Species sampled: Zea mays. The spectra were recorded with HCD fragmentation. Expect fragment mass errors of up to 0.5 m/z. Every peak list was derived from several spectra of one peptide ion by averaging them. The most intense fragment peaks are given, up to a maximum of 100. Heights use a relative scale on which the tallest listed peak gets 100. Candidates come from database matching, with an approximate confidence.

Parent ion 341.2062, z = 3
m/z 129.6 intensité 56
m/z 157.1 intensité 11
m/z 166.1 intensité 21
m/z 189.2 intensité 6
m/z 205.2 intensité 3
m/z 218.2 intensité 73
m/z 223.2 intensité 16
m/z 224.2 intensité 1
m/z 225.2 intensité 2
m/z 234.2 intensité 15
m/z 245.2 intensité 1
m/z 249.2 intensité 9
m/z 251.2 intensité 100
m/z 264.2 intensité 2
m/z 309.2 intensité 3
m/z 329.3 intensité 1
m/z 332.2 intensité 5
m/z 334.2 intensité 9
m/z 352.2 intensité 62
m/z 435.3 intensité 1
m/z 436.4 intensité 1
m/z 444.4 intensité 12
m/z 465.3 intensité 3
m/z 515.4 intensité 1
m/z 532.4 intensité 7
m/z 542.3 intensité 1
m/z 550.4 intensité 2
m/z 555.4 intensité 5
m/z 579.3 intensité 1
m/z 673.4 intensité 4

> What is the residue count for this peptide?
Length: 9 residues.

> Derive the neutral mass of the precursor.
The calculation (m/z − 1.00728) × 3 returns 1020.597 Da.

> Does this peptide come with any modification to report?
No, none to report.

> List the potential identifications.
IHTPELLAK [99%]

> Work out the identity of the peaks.
251.2 = b2 | 218.2 = y2 | 352.2 = b3 | 166.1 = y3(2+) | 234.2 = b2-NH3 | 444.4 = y4 | 334.2 = b3-H2O | 555.4 = y5-H2O | 673.4 = b6-H2O

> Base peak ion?
m/z 251.2 is labelled b2, which refers to the first 2 residues (IH), charge 1+.

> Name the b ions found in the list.
b2 and b3.

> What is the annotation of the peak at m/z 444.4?
The ion y4 accounts for m/z 444.4: the last 4 residues (LLAK), charge 1+.